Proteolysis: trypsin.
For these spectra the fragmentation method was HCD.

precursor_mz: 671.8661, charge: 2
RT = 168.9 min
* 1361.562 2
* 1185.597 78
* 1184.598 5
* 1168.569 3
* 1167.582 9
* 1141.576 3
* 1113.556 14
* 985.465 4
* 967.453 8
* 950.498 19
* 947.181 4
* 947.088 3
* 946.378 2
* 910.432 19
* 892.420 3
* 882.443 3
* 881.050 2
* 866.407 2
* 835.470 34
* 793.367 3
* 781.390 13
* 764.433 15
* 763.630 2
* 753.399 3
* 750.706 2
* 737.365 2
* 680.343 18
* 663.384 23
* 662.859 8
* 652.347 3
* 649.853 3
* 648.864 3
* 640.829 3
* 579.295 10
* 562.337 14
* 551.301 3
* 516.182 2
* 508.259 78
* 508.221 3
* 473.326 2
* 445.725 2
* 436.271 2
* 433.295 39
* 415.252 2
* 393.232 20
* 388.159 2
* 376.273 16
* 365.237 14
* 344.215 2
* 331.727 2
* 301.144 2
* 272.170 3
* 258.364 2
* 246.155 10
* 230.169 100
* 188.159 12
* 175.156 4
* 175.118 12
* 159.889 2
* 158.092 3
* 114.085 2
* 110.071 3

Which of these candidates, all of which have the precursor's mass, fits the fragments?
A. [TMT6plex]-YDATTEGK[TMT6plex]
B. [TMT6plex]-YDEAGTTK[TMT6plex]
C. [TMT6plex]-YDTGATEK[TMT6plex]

[TMT6plex]-YDATTEGK[TMT6plex], labeled A.

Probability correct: 99%
Annotated peaks: cleaved tag = 230.17; a1 = 365.24; y1 = 376.27; b1 = 393.23; y2 = 433.30; b2 = 508.26; a3 = 551.30; y3 = 562.34; b3 = 579.30; a4 = 652.35; prec-H2O(2+) = 662.86; y4 = 663.38; b4 = 680.34; a5 = 753.40; y5 = 764.43; b5 = 781.39; y6 = 835.47; a6 = 882.44; b6-H2O = 892.42; b6 = 910.43; y7 = 950.50; b7 = 967.45